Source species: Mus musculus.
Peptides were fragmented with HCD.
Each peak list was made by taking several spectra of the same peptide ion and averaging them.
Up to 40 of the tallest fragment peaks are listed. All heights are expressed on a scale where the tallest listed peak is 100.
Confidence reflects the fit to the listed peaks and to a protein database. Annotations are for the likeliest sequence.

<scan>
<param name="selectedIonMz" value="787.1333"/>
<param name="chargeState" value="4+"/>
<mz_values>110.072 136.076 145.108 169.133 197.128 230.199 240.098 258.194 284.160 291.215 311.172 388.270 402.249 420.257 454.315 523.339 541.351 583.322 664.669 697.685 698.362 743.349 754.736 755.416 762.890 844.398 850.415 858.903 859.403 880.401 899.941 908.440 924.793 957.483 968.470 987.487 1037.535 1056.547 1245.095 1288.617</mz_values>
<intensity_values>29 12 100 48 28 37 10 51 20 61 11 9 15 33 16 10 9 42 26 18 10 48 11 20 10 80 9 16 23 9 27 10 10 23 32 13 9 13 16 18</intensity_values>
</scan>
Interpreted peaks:
291.22	y1 +K(+144.10)
420.26	y2 +E
583.32	y3 +Y
743.35	y4 +C(+57.02)
844.40	y5 +T
957.48	y6 +I
1056.55	y7 +V
850.42	y12^2+
899.94	y13^2+ +V
968.47	y14^2+ +H
258.19	b1 +(+144.10)-L
454.32	b3 +PV
541.35	b4 +S
402.25	y2-H2O
523.34	b4-H2O
230.20	a1
169.13	int(PV-CO)
197.13	int(PV)
284.16	int(PVS)
110.07	imm H
136.08	imm Y
145.11	intact tag
Ranking:
1) (+144.10)-LPVSS(+79.97)STSNLHVDREQDVITC(+57.02)YEK(+144.10) 35%
2) (+144.10)-LPVSSS(+79.97)TSNLHVDREQDVITC(+57.02)YEK(+144.10) 30%
3) (+144.10)-LPVSSSTS(+79.97)NLHVDREQDVITC(+57.02)YEK(+144.10) 15%
4) (+144.10)-LPVSSST(+79.97)SNLHVDREQDVITC(+57.02)YEK(+144.10) 10%
Source protein: Tetratricopeptide repeat protein 7B (Ttc7b, E9Q6P5)